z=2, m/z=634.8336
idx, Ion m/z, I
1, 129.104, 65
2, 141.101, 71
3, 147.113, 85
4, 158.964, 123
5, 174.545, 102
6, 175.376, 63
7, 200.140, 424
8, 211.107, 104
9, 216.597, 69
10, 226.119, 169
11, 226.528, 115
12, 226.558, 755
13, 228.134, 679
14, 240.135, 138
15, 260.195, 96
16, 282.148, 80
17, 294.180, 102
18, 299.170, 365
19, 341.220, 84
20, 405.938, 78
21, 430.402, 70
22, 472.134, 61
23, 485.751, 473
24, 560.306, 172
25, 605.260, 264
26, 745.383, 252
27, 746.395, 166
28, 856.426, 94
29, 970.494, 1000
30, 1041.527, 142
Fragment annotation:
147.11: y1 +K
260.20: y2 +L
560.31: y6
745.38: y8 +GQ
970.49: y10 +PQ
485.75: y10++
1041.53: y11 +A
228.13: b2 +NL
299.17: b3 +A
129.10: y1-H2O
211.11: b2-NH3
200.14: a2
226.12: int(PQ)
Possible sequences:
1) NLAPQGQGGGELK (prob. 0.99)
Modifications: none | Error: +0.5 ppm | Matched intensity: 62% | Backbone bonds with an ion: 6 of 12 | Observed mass: 1267.653 Da | Stretches of unproven order: N1-L2, P4-Q5, G6-Q7, G8-E11

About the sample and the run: Origin (species): Fomitopsis pinicola. The sample was digested using trypsin. The instrument used was Orbitrap Exploris 480.